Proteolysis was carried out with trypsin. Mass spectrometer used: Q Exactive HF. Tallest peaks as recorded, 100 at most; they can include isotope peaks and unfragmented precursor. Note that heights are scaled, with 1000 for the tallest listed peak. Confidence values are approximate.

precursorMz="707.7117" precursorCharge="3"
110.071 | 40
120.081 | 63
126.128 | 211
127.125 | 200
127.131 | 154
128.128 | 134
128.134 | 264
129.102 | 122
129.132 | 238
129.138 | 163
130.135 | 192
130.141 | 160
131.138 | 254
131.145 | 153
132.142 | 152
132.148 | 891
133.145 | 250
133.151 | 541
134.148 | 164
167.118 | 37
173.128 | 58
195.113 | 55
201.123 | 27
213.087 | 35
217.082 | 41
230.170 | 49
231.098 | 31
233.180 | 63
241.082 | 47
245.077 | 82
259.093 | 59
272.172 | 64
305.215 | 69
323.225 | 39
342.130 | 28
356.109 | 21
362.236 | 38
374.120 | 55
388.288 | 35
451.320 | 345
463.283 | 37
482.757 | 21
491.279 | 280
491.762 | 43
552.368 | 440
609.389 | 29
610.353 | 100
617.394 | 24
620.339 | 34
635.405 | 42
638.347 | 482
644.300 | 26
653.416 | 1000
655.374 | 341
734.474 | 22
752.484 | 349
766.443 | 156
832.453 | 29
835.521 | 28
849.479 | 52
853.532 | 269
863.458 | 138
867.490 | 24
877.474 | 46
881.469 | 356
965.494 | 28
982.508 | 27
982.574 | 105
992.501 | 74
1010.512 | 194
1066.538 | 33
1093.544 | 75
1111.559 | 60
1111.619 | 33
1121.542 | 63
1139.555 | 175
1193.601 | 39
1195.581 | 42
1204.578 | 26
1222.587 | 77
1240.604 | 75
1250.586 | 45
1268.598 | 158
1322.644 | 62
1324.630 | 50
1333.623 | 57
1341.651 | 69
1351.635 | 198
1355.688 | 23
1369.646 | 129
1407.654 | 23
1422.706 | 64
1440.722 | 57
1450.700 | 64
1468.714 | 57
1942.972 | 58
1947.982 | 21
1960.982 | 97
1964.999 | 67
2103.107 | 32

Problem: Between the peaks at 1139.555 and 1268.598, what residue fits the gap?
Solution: gap=129.043; residue=glutamate (E); residue mass=129.043

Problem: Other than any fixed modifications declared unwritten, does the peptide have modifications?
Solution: Yes, this peptide has a TMTpro tag on K4 and a TMTpro tag on K13.

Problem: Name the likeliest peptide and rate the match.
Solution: GEFK[+304.2071]DEEETVTTK[+304.2071] (99%)

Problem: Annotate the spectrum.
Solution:
ion	m/z
F immonium	120.08
reporter ion	126.13
reporter ion	127.13
reporter ion	127.13
reporter ion	128.13
reporter ion	128.13
reporter ion	129.13
reporter ion	129.14
reporter ion	130.14
reporter ion	130.14
reporter ion	131.14
reporter ion	131.15
reporter ion	132.14
reporter ion	132.15
reporter ion	133.15
reporter ion	133.15
reporter ion	134.15
internal TV-CO	173.13
internal TV	201.12
internal ET-H2O	213.09
internal DE-CO	217.08
internal ET	231.10
internal EE-H2O	241.08
internal DE	245.08
internal EE	259.09
cleaved tag	305.22
internal DEE-H2O	356.11
internal DEE	374.12
y1	451.32
y2	552.37
y3-H2O	635.41
y3	653.42
y4-H2O	734.47
y4	752.48
b4	766.44
y5-H2O	835.52
y5	853.53
b5-H2O	863.46
b5	881.47
y6	982.57
b6-H2O	992.50
b6	1010.51
a7	1111.56
y7	1111.62
b7-H2O	1121.54
b7	1139.56
a8	1240.60
b8-H2O	1250.59
b8	1268.60
a9	1341.65
b9-H2O	1351.64
y9	1355.69
b9	1369.65
a10	1440.72
b10-H2O	1450.70
b10	1468.71

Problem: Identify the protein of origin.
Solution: Clathrin interactor 1 (Clint1, A0A0G2JW94), residues 248 to 260; it is shared, with other genes numbering 1.

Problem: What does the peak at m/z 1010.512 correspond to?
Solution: m/z 1010.512 is due to b6, that is, the first 6 residues (GEFKDE), charge 1+.

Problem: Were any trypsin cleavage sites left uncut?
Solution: The number of missed sites is 1: after K4.